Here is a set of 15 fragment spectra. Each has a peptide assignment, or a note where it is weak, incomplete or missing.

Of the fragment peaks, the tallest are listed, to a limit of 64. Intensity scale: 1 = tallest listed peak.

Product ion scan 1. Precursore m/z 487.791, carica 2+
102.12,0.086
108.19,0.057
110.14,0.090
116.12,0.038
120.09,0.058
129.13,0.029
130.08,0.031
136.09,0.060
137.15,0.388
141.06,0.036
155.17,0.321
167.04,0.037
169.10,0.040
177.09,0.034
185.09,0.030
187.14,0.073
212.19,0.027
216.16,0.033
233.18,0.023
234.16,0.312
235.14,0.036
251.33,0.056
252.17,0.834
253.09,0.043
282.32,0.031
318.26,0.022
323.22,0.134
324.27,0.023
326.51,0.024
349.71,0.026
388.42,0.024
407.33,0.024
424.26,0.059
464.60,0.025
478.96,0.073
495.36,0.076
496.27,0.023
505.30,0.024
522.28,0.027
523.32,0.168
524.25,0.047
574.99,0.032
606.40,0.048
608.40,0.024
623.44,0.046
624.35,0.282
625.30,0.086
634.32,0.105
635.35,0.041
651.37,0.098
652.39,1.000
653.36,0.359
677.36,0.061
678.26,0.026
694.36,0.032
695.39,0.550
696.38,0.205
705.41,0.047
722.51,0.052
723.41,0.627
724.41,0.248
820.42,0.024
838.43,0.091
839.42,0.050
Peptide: R[Label:13C(6)15N(4)]LGSVEAPK[Label:13C(6)15N(2)]
Assignment confidence: near certain, 99%
Matched intensity: 77%
Backbone bonds with an ion: 6 of 8
Protein: 28S rRNA (cytosine(4447)-C(5))-methyltransferase (NOP2, P46087)
Residues: 55-63
Protein's organism: Homo sapiens
What each peak is: [(137.15, "y1-H2O"), (155.17, "y1"), (234.16, "y2-H2O"), (252.17, "y2 or a2"), (323.22, "y3"), (407.33, "b4-NH3"), (424.26, "b4"), (495.36, "a5"), (505.30, "b5-H2O"), (523.32, "b5"), (524.25, "b5 M+1"), (624.35, "a6"), (634.32, "b6-H2O"), (652.39, "b6"), (653.36, "b6 M+1"), (677.36, "y7-H2O"), (678.26, "y7-H2O M+1"), (695.39, "y7"), (696.38, "y7 M+1"), (705.41, "b7-H2O"), (723.41, "b7"), (724.41, "b7 M+1"), (820.42, "b8")]

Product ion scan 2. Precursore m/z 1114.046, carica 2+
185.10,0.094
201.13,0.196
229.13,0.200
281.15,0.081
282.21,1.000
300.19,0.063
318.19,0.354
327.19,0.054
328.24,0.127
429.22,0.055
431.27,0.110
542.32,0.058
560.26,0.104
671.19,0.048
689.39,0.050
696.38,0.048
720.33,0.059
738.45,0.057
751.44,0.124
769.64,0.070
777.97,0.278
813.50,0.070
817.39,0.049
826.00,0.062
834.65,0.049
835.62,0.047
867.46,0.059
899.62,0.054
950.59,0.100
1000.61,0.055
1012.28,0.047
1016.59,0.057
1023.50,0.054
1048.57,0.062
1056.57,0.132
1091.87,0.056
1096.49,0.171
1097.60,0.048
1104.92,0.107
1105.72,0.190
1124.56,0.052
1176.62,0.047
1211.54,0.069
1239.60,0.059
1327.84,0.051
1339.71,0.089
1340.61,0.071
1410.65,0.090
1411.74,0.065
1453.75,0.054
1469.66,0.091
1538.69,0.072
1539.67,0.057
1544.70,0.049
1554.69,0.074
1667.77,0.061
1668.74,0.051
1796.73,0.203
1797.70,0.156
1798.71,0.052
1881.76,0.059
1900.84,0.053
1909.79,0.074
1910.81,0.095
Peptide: DLVTEDTGVR[Label:13C(6)15N(4)]NEAQEEIYK[Label:13C(6)15N(2)]
Assignment confidence: near certain, 99%
Matched intensity: 52%
Backbone bonds with an ion: 13 of 18
Protein: Nucleolar GTP-binding protein 2 (GNL2, Q13823)
Residues: 181-199
Protein's organism: Homo sapiens
What each peak is: [(201.13, "a2"), (229.13, "b2"), (318.19, "y2"), (328.24, "b3"), (429.22, "b4"), (431.27, "y3"), (542.32, "y4-H2O"), (560.26, "y4"), (689.39, "y5"), (777.97, "y13++"), (817.39, "y6"), (950.59, "y16++"), (1056.57, "y18++"), (1096.49, "b10"), (1097.60, "b10 M+1"), (1104.92, "precursor-H2O++"), (1339.71, "b12"), (1340.61, "b12 M+1"), (1410.65, "b13"), (1411.74, "b13 M+1"), (1453.75, "y12"), (1538.69, "b14"), (1539.67, "b14 M+1"), (1554.69, "y13"), (1667.77, "b15"), (1668.74, "b15 M+1"), (1796.73, "b16"), (1797.70, "b16 M+1"), (1909.79, "b17"), (1910.81, "b17 M+1")]

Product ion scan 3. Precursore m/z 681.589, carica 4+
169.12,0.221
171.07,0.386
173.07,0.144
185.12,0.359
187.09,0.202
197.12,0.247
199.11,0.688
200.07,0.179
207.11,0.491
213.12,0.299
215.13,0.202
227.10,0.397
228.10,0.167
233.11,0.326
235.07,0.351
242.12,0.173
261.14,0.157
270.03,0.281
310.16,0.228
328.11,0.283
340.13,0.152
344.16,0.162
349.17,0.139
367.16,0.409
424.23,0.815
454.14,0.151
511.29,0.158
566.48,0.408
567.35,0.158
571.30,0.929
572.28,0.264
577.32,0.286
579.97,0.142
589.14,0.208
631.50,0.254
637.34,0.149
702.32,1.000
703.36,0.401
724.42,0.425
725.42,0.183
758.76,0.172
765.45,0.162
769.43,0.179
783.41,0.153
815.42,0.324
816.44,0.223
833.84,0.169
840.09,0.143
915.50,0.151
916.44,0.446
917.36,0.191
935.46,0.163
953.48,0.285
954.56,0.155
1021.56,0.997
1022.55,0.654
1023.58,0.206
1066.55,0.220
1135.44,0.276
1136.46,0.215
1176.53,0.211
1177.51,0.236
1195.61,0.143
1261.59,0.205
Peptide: TPELNLDQFHDK[Label:13C(6)15N(2)]TPYTIMFGPDK[Label:13C(6)15N(2)]
Assignment confidence: near certain, 99%
Matched intensity: 41%
Backbone bonds with an ion: 13 of 22
Protein: Calnexin (CANX, P27824)
Residues: 171-193
Protein's organism: Homo sapiens
What each peak is: [(171.07, "a2"), (199.11, "b2"), (270.03, "y2"), (310.16, "b3-H2O"), (328.11, "b3"), (349.17, "y3-H2O"), (367.16, "y3"), (424.23, "y4"), (571.30, "y5"), (572.28, "y5 M+1"), (702.32, "y6"), (703.36, "y6 M+1"), (783.41, "b7"), (815.42, "y7"), (833.84, "y14++"), (916.44, "y8"), (917.36, "y8 M+1"), (1176.53, "y10"), (1177.51, "b10-H2O"), (1195.61, "b10")]

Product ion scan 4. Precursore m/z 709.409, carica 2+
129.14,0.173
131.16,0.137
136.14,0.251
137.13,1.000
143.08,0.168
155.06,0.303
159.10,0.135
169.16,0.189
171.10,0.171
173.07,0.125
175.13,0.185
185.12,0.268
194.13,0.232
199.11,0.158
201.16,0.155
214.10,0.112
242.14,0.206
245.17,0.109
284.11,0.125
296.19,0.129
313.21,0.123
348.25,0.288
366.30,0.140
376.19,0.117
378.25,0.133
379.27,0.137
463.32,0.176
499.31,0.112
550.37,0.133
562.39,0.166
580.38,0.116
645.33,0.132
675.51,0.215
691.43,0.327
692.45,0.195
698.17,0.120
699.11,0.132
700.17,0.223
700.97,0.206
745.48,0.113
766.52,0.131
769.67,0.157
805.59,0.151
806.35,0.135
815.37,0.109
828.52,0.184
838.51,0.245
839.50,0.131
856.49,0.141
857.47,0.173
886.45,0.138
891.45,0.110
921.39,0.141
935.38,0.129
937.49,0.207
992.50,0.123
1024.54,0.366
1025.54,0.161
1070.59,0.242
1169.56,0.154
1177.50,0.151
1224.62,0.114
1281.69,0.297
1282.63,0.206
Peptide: K[Label:13C(6)15N(2)]GSISVFEVDGK[Label:13C(6)15N(2)]K[Label:13C(6)15N(2)]
Assignment confidence: near certain, 99%
Matched intensity: 41%
Backbone bonds with an ion: 9 of 12
Protein: Histone acetyltransferase KAT7 (KAT7, O95251)
Residues: 401-413
Protein's organism: Homo sapiens
What each peak is: [(137.13, "y1-H2O"), (155.06, "y1"), (194.13, "b2"), (348.25, "y3"), (366.30, "a4"), (376.19, "b4-H2O"), (463.32, "y4 or b5-H2O"), (562.39, "y5"), (580.38, "b6"), (691.43, "y6"), (838.51, "y7 or b8-H2O"), (856.49, "b8"), (937.49, "y8"), (1024.54, "y9"), (1025.54, "y9 M+1"), (1070.59, "b10"), (1224.62, "y11"), (1281.69, "y12"), (1282.63, "y12 M+1")]

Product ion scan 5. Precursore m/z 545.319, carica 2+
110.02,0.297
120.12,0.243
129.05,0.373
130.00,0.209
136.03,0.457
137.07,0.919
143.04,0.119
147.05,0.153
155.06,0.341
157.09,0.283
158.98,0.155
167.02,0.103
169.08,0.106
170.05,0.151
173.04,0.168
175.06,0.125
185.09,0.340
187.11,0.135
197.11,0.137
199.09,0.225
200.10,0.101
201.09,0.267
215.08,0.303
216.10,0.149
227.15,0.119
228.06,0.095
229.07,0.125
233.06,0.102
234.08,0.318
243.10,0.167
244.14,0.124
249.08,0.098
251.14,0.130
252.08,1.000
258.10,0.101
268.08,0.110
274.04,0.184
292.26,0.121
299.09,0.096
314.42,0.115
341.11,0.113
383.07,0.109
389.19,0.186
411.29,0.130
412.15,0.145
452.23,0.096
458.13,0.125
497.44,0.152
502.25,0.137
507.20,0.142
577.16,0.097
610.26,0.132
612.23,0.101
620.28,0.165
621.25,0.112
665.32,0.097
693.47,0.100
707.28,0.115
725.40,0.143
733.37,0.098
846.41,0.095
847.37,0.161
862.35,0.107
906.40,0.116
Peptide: K[Label:13C(6)15N(2)]C[Carbamidomethyl]DLISIPK[Label:13C(6)15N(2)]
Assignment confidence: near certain, 99%
Matched intensity: 29%
Backbone bonds with an ion: 5 of 8
Protein: Coronin-1C (CORO1C, Q9ULV4)
Residues: 419-427
Protein's organism: Homo sapiens
What each peak is: [(137.07, "y1-H2O"), (155.06, "y1"), (234.08, "y2-H2O"), (252.08, "y2"), (412.15, "b3"), (452.23, "y4"), (507.20, "b4-H2O"), (620.28, "b5-H2O"), (707.28, "b6-H2O"), (725.40, "b6")]

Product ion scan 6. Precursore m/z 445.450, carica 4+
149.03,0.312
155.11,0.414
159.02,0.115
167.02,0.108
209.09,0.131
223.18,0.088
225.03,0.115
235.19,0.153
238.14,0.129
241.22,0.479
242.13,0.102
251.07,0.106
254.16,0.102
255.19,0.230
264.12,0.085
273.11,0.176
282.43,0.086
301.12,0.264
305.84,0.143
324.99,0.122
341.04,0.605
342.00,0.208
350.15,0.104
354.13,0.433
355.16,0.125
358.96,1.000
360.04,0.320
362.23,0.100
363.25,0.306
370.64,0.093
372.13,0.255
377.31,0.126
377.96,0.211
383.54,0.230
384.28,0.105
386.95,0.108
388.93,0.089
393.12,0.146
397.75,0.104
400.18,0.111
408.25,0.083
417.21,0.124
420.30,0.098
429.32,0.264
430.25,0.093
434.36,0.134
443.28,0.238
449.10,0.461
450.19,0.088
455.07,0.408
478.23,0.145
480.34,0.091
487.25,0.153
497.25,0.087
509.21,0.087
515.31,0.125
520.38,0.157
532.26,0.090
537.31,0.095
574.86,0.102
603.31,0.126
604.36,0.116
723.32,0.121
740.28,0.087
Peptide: HYAHTDC[Carbamidomethyl]PGHADYVK[Label:13C(6)15N(2)]
Assignment confidence: near certain, 99%
Matched intensity: 27%
Backbone bonds with an ion: 12 of 14
Protein: Elongation factor Tu, mitochondrial (TUFM, P49411)
Residues: 124-138
Protein's organism: Homo sapiens
What each peak is: [(155.11, "y1"), (254.16, "y2"), (255.19, "b4++"), (273.11, "a2"), (301.12, "b2"), (305.84, "b5++"), (363.25, "b6++"), (372.13, "b3"), (417.21, "y3"), (443.28, "b7++"), (455.07, "b12+++"), (509.21, "b4"), (520.38, "b9++"), (532.26, "y4"), (603.31, "y5"), (740.28, "y6")]

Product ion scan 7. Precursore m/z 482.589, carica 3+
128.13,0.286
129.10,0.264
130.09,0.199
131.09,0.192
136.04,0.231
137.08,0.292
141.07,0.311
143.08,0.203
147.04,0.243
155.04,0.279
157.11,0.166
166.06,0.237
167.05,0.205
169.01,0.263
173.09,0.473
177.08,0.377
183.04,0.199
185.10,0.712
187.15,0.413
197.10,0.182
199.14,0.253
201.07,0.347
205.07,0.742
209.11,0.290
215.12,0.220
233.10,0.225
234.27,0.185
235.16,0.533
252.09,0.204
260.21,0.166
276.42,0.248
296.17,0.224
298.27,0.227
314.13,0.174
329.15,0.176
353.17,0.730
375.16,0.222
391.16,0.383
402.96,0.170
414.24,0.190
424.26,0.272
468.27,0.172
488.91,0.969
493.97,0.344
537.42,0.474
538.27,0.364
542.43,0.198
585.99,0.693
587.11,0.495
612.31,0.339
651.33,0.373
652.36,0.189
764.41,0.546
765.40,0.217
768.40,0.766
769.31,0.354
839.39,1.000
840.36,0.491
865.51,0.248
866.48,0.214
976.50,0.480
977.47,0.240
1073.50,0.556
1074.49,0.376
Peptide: FGAPPHAGGGIGLER[Label:13C(6)15N(4)]
Assignment confidence: near certain, 99%
Matched intensity: 41%
Backbone bonds with an ion: 8 of 14
Protein: Aspartate--tRNA ligase, cytoplasmic (DARS1, P14868)
Residues: 461-475
Protein's organism: Homo sapiens
What each peak is: [(177.08, "a2"), (185.10, "y1"), (205.07, "b2"), (296.17, "y2-H2O"), (314.13, "y2"), (391.16, "y12+++"), (488.91, "y10++"), (537.42, "y11++"), (585.99, "y12++"), (768.40, "y8"), (769.31, "y8 M+1"), (839.39, "y9"), (840.36, "y9 M+1"), (976.50, "y10"), (977.47, "y10 M+1"), (1073.50, "y11"), (1074.49, "y11 M+1")]

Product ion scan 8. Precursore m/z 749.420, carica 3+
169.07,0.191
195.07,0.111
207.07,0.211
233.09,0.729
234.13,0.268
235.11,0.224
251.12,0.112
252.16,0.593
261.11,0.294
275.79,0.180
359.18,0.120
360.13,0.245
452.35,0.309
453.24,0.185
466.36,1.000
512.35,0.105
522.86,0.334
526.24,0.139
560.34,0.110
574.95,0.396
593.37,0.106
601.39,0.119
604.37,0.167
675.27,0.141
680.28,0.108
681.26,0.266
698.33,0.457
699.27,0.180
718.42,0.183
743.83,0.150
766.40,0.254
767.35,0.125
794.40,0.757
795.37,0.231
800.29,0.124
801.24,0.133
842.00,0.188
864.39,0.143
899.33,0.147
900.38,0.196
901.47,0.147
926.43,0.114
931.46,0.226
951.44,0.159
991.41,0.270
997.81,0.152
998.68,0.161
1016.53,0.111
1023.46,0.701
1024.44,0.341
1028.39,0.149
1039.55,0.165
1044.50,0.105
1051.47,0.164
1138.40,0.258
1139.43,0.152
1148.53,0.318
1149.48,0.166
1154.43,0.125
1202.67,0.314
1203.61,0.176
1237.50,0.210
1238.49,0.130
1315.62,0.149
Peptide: R[Label:13C(6)15N(4)]TGQPMIHIYLDK[Label:13C(6)15N(2)]ETGK[Label:13C(6)15N(2)]PK[Label:13C(6)15N(2)]
Assignment confidence: near certain, 99%
Matched intensity: 40%
Backbone bonds with an ion: 10 of 18
Protein: RNA-binding protein EWS (EWSR1, Q01844)
Residues: 392-410
Protein's organism: Homo sapiens
What each peak is: [(251.12, "b2-NH3"), (252.16, "y2"), (275.79, "b5++"), (466.36, "b8++"), (522.86, "b9++ or y13+++"), (604.37, "b10++"), (675.27, "y6"), (681.26, "b6"), (698.33, "b18+++"), (766.40, "a7"), (794.40, "b7"), (795.37, "b7 M+1"), (842.00, "b14-H2O++"), (926.43, "y8"), (931.46, "b8"), (1039.55, "y9"), (1044.50, "b9"), (1202.67, "y10"), (1203.61, "y10 M+1"), (1315.62, "y11")]

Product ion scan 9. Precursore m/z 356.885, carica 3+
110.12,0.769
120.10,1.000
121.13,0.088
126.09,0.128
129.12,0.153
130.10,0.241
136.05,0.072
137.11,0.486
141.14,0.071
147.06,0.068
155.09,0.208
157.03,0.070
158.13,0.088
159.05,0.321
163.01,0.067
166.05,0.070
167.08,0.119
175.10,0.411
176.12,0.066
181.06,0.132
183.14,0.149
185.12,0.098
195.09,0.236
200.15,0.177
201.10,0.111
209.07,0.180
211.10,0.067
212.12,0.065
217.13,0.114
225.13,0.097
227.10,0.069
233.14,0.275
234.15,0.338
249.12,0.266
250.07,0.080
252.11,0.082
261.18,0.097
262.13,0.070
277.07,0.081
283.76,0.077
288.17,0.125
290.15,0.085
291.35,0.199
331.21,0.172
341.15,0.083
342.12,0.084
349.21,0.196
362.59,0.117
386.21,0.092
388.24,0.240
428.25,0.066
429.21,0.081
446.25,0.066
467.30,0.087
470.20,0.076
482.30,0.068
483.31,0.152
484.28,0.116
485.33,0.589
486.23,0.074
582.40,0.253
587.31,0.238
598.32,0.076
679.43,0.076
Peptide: IFEPPPPK[Label:13C(6)15N(2)]K[Label:13C(6)15N(2)]
Assignment confidence: near certain, 99%
Matched intensity: 31%
Backbone bonds with an ion: 6 of 8
Protein: ATP-dependent RNA helicase DHX15 (DHX15, O43143)
Residues: 400-408
Protein's organism: Homo sapiens
What each peak is: [(120.10, "F immonium"), (137.11, "y1-H2O"), (155.09, "y1"), (233.14, "a2"), (261.18, "b2"), (341.15, "b6++"), (388.24, "y3"), (485.33, "y4"), (486.23, "y4 M+1"), (582.40, "y5"), (679.43, "y6")]

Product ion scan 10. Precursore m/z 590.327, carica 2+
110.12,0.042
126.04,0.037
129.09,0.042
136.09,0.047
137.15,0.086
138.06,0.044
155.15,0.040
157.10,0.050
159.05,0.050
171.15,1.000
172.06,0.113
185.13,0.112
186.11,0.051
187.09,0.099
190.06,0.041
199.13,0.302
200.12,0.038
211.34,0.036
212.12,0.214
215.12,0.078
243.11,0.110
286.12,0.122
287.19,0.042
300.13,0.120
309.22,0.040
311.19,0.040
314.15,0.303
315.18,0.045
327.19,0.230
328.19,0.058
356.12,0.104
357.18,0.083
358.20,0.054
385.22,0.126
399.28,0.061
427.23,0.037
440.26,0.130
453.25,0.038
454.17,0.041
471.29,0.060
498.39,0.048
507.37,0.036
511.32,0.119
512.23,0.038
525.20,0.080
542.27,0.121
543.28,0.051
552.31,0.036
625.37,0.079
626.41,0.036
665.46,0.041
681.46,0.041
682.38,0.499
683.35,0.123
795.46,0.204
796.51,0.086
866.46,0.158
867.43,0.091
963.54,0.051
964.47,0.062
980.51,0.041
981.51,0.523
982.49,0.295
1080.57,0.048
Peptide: VVDALGNAIDGK[Label:13C(6)15N(2)]
Assignment confidence: near certain, 99%
Matched intensity: 69%
Backbone bonds with an ion: 11 of 11
Protein: ATP synthase F(1) complex subunit alpha, mitochondrial (ATP5F1A, P25705)
Residues: 150-161
Protein's organism: Homo sapiens
What each peak is: [(137.15, "y1-H2O"), (155.15, "y1"), (171.15, "a2"), (199.13, "b2"), (212.12, "y2"), (286.12, "a3"), (309.22, "y3-H2O"), (314.15, "b3"), (327.19, "y3"), (385.22, "b4"), (440.26, "y4"), (498.39, "b5"), (511.32, "y5"), (512.23, "y5 M+1"), (625.37, "y6"), (626.41, "y6 M+1"), (682.38, "y7"), (683.35, "y7 M+1"), (795.46, "y8"), (796.51, "y8 M+1"), (866.46, "y9"), (867.43, "y9 M+1"), (963.54, "y10-H2O"), (964.47, "y10-NH3"), (981.51, "y10"), (982.49, "y10 M+1"), (1080.57, "y11")]

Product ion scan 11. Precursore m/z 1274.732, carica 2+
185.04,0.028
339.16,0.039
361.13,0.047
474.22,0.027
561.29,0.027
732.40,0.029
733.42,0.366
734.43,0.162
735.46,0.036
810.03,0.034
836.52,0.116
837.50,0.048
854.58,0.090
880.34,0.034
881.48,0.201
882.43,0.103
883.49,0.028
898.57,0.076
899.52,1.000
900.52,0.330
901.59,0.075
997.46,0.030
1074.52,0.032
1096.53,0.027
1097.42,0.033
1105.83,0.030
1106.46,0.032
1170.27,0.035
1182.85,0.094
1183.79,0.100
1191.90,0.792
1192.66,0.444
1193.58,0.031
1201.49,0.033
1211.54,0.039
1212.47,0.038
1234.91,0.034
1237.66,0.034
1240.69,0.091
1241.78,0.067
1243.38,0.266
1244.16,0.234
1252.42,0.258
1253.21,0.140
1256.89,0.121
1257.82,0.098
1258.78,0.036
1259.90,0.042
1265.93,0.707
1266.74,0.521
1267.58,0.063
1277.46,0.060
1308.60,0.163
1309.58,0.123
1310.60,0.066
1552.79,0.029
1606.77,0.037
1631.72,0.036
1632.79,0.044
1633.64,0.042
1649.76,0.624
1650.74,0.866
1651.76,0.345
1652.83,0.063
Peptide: unassigned

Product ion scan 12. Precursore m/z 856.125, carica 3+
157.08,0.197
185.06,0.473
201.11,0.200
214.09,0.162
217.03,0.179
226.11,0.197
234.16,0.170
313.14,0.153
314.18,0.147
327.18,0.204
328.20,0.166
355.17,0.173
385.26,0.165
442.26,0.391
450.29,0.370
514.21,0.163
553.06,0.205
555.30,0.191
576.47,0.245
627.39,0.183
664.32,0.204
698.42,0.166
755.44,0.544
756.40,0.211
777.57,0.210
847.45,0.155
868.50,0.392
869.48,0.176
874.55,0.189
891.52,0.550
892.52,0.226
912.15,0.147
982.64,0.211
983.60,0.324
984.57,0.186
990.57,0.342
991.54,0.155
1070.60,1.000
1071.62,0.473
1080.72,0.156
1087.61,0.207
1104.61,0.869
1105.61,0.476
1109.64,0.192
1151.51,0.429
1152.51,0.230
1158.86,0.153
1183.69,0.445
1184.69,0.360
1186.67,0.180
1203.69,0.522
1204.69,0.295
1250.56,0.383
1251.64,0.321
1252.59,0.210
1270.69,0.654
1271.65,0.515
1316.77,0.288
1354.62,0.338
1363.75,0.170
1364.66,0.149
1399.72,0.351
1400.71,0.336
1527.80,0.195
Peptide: DK[Label:13C(6)15N(2)]GVLQEEEDVLVNVNLVDK[Label:13C(6)15N(2)]ER[Label:13C(6)15N(4)]
Assignment confidence: near certain, 99%
Matched intensity: 44%
Backbone bonds with an ion: 11 of 21
Protein: U4/U6.U5 tri-snRNP-associated protein 1 (SART1, O43290)
Residues: 278-299
Protein's organism: Homo sapiens
What each peak is: [(185.06, "y1"), (226.11, "y3++"), (234.16, "b2-H2O"), (314.18, "y2"), (450.29, "y3"), (553.06, "y9++"), (576.47, "b10++"), (664.32, "y5"), (777.57, "y6"), (874.55, "y7-NH3"), (891.52, "y7"), (892.52, "y7 M+1"), (990.57, "y8"), (991.54, "y8 M+1"), (1087.61, "y9-NH3"), (1104.61, "y9"), (1105.61, "y9 M+1"), (1151.51, "b10"), (1152.51, "b10 M+1"), (1186.67, "y10-NH3"), (1203.69, "y10"), (1204.69, "y10 M+1"), (1250.56, "b11"), (1251.64, "b11 M+1"), (1316.77, "y11"), (1363.75, "b12"), (1364.66, "b12 M+1")]

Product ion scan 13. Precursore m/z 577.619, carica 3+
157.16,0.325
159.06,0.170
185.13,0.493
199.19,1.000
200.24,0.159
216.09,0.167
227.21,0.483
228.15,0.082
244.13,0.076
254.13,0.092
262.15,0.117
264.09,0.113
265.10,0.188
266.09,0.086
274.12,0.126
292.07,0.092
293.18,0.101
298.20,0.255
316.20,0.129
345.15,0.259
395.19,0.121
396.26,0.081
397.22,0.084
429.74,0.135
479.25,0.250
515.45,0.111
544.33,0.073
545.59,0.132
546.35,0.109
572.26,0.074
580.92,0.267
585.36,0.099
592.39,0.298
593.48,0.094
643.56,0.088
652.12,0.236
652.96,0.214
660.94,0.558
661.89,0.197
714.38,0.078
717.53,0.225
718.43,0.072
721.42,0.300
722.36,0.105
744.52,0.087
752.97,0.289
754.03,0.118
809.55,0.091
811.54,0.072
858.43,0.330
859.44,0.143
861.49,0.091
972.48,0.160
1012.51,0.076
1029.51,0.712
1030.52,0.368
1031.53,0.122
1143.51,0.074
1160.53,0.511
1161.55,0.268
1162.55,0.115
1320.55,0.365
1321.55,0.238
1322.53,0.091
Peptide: ILALC[Carbamidomethyl]MGNHELYMR[Label:13C(6)15N(4)]
Assignment confidence: near certain, 99%
Matched intensity: 65%
Backbone bonds with an ion: 13 of 13
What each peak is: [(185.13, "y1"), (199.19, "a2"), (227.21, "b2"), (298.20, "b3"), (316.20, "y2"), (429.74, "y6++"), (479.25, "y3"), (515.45, "y8++"), (580.92, "y9++"), (592.39, "y4"), (593.48, "y4 M+1"), (660.94, "y10++"), (717.53, "y11++"), (721.42, "y5"), (722.36, "y5 M+1"), (752.97, "y12++"), (809.55, "y13++"), (858.43, "y6"), (859.44, "y6 M+1"), (972.48, "y7"), (1012.51, "y8-NH3"), (1029.51, "y8"), (1030.52, "y8 M+1"), (1143.51, "y9-NH3"), (1160.53, "y9"), (1161.55, "y9 M+1"), (1320.55, "y10"), (1321.55, "y10 M+1")]

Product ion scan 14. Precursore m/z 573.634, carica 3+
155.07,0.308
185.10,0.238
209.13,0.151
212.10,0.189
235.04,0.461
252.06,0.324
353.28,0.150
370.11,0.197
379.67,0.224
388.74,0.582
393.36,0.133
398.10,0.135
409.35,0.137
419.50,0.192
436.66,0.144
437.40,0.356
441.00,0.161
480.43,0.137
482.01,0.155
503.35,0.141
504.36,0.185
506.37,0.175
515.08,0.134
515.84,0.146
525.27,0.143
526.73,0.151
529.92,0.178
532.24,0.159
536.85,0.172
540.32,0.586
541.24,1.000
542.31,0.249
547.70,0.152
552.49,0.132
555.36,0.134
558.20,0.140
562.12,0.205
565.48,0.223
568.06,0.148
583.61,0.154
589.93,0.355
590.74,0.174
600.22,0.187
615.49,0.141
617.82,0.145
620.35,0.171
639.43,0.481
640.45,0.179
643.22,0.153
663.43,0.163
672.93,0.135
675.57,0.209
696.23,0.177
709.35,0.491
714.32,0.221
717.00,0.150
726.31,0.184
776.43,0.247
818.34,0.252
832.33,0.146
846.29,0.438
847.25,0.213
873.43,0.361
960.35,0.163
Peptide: MR[Label:13C(6)15N(4)]QDPAHPHVVATGGK[Label:13C(6)15N(2)]
Assignment confidence: near certain, 99%
Matched intensity: 47%
Backbone bonds with an ion: 10 of 15
Protein: WD repeat-containing protein 74 (WDR74, Q6RFH5)
Residues: 136-151
Protein's organism: Homo sapiens
What each peak is: [(155.07, "y1"), (212.10, "y2"), (370.11, "y4"), (388.74, "y8++"), (398.10, "a3"), (437.40, "y9++"), (540.32, "y6"), (541.24, "b4 or y11++"), (589.93, "y12++"), (639.43, "y7"), (640.45, "y7 M+1"), (675.57, "b12++"), (709.35, "b6"), (717.00, "b13-H2O++"), (726.31, "b13++"), (776.43, "y8"), (818.34, "a7"), (846.29, "b7"), (847.25, "b7 M+1"), (873.43, "y9")]

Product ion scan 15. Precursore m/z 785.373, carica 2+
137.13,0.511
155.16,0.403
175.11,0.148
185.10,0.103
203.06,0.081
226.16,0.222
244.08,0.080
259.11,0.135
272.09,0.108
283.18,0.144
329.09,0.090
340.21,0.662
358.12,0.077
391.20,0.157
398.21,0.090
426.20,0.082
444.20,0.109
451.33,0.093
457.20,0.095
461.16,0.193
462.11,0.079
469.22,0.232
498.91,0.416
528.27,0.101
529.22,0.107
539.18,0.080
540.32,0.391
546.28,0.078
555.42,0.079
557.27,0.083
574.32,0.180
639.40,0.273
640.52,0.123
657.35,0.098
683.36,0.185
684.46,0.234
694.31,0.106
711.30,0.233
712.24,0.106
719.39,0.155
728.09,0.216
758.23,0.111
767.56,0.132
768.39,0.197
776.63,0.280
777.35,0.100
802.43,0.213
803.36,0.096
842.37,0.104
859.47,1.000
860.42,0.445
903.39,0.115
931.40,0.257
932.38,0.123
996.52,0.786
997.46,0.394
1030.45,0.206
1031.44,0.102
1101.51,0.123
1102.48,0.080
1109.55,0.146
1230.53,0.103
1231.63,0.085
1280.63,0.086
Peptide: DSSGNLHGYVAEGGAK[Label:13C(6)15N(2)]
Assignment confidence: near certain, 99%
Matched intensity: 86%
Backbone bonds with an ion: 14 of 15
Protein: Aldehyde dehydrogenase family 16 member A1 (ALDH16A1, Q8IZ83)
Residues: 549-564
Protein's organism: Homo sapiens
What each peak is: [(137.13, "y1-H2O"), (155.16, "y1"), (175.11, "a2"), (185.10, "b2-H2O"), (203.06, "b2"), (226.16, "y2"), (272.09, "b3-H2O"), (283.18, "y3"), (329.09, "b4-H2O"), (340.21, "y4"), (444.20, "b5-NH3"), (461.16, "b5"), (462.11, "b5 M+1"), (469.22, "y5"), (498.91, "y10++"), (540.32, "y6"), (546.28, "a6"), (555.42, "y11++"), (557.27, "b6-NH3"), (574.32, "b6"), (639.40, "y7"), (640.52, "y7 M+1"), (683.36, "a7"), (684.46, "y14++"), (694.31, "b7-NH3"), (711.30, "b7"), (712.24, "b7 M+1"), (728.09, "y15++"), (768.39, "b8"), (776.63, "precursor-H2O++"), (802.43, "y8"), (803.36, "y8 M+1"), (859.47, "y9"), (860.42, "y9 M+1"), (903.39, "a9"), (931.40, "b9"), (932.38, "b9 M+1"), (996.52, "y10"), (997.46, "y10 M+1"), (1030.45, "b10"), (1031.44, "b10 M+1"), (1101.51, "b11"), (1102.48, "b11 M+1"), (1109.55, "y11"), (1230.53, "b12"), (1231.63, "b12 M+1"), (1280.63, "y13")]

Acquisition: The sample was obtained from Homo sapiens. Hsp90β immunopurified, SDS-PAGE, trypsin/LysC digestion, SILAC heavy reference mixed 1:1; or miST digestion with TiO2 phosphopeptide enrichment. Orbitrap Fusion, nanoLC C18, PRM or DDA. Acquired on Orbitrap Fusion. Fragments were measured at unit resolution, so match them within 0.5 m/z.